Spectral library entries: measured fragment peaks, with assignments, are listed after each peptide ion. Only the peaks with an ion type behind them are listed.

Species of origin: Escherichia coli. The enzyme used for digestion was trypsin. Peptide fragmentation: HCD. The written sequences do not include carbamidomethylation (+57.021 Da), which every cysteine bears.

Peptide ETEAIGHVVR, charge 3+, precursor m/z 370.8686
173.092,13 <int(EA-CO)>
175.119,48 <y1>
201.087,13 <int(EA)>
203.102,10 <a2>
213.087,12 <b2-H2O>
255.661,46 <y4(2+)>
274.186,31 <y2>
284.171,90 <y5(2+)>
294.157,18 <int(GHV)>
308.170,20 <int(IGH)>
340.714,22 <y6(2+)>
373.254,64 <y3>
376.231,13 <y7(2+)>
431.747,25 <y8-H2O(2+)>
510.313,21 <y4>
567.336,100 <y5>
680.422,15 <y6>
ID confidence: 0.99

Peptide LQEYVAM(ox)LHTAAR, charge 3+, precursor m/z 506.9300
136.076,92 <Y immonium>
175.119,34 <y1>
225.124,33 <b2-NH3>
235.145,18 <int(YV-CO)>
242.150,33 <b2>
263.139,63 <int(YV)>
265.118,70 <int(EY-CO)>
293.113,19 <int(EY)>
411.732,33 <y8-CH4SO(2+)>
418.239,70 <y4>
443.732,53 <y8(2+)>
493.263,24 <y9(2+)>
555.294,75 <y5>
668.378,59 <y6>
751.419,21 <y7-CH4SO>
822.461,100 <y8-CH4SO>
886.456,29 <y8>
ID confidence: 0.99

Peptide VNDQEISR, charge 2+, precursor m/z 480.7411
175.119,28 <y1>
186.125,6 <a2>
197.092,14 <b2-NH3>
214.118,17 <b2>
230.078,7 <int(ND)>
244.092,5 <int(DQ)>
245.123,15 <y2-NH3>
262.150,33 <y2>
329.146,13 <b3>
373.134,13 <int(DQE)>
375.233,33 <y3>
504.277,42 <y4>
615.308,25 <y5-NH3>
632.336,65 <y5>
730.333,5 <y6-NH3>
747.363,100 <y6>
844.381,26 <y7-NH3>
861.409,84 <y7>
ID confidence: 0.99